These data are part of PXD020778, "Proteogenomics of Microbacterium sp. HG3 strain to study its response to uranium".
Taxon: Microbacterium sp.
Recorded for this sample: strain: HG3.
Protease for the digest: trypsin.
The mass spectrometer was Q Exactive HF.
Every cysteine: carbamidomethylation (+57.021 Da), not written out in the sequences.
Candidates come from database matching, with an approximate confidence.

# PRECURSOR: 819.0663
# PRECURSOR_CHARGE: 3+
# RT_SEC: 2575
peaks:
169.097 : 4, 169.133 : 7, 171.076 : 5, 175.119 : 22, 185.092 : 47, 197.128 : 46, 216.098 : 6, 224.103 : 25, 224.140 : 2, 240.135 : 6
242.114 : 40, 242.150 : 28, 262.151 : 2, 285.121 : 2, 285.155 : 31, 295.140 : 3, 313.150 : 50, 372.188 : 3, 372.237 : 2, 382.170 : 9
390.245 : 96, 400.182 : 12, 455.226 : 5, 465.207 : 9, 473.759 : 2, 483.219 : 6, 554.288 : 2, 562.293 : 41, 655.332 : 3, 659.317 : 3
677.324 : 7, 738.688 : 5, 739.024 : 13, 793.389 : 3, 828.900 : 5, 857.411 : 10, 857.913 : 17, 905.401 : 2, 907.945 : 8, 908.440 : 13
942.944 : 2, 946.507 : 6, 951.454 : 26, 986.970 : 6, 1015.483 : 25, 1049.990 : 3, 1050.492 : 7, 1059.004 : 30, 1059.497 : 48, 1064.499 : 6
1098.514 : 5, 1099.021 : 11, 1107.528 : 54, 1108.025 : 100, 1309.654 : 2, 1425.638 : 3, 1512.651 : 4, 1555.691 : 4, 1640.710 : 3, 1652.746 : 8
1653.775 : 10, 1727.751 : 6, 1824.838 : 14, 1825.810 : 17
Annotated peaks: 175.12 y1 +R, 262.15 y2 +S, 390.25 y3 +K, 562.29 y5 +GD, 677.32 y6 +D, 946.51 y8 +LR, 473.76 y8++, 1309.65 y11 +AYE, 655.33 y11++, 793.39 y13++ +FE, 828.90 y14++ +A, 857.41 y15++ +G, 907.95 y16++ +T, 951.45 y17++ +S, 986.97 y18++ +A, 1015.48 y19++ +G, 1059.00 y20++ +S, 1107.53 y21++ +P, 738.69 y21+++, 242.15 b3 +AAV, 554.29 b7, 372.24 y3-H2O, 659.32 y6-H2O, 942.94 y17-NH3++, 1049.99 y20-H2O++, 1050.49 y20-NH3++, 1098.51 y21-H2O++, 1099.02 y21-NH3++, 224.14 b3-H2O, 169.13 internal VP-CO, 185.09 internal PS, 197.13 internal VP, 216.10 internal SGA, 224.10 internal PSG-H2O, 242.11 internal PSG, 313.15 internal PSGA, 400.18 internal PSGAS, 857.91 y15++ isotope, 908.44 y16++ isotope, 1059.50 y20++ isotope, 1108.03 y21++ isotope
Best hit: AAVPSGASTGAFEAYELRDGDKSR (prob. 99%)
Mods: none
Formula: C104H163N31O38
Calculated mass: 2454.1775 Da
Precursor error: -0.2 ppm
Intensity explained: 83%
Bond coverage: 16 of 23
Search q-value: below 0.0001
Precursor neutral mass: 2454.177 Da